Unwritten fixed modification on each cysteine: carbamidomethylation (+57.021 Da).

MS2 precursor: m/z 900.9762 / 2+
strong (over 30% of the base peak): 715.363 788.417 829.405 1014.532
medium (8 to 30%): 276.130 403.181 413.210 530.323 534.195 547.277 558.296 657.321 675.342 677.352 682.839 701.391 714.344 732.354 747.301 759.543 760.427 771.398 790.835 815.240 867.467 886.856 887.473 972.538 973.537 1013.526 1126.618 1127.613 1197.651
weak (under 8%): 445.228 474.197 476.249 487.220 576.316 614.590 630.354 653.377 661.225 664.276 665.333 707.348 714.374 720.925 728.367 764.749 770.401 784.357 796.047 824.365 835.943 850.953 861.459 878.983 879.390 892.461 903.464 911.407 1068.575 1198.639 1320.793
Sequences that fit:
1. GSAIFQALLANPEGSGLR (0.90)
Modified residues: none; Monoisotopic mass: 1799.9530 Da; Measured neutral mass: 1799.938 Da; Order not shown by the fragments: G1-F5, L9-A10, P12-R18
What each peak is:
476.249  b5
657.321  b7-H2O
675.342  b7
715.363  y7
728.367  y14-NH3++
760.427  a8
770.401  b8-H2O
771.398  b8-NH3
788.417  b8
829.405  y8
892.461  precursor-NH3++
972.538  b10
1013.526  y10
1068.575  b11-H2O
1126.618  y11
1127.613  y11 iso1
1197.651  y12

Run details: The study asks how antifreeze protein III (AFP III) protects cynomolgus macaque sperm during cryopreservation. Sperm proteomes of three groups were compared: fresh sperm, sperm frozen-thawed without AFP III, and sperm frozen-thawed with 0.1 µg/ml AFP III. The sample: organism: Macaca fascicularis; material: sperm. Proteins were proteolysed with trypsin. Acquisition was done on timsTOF Pro.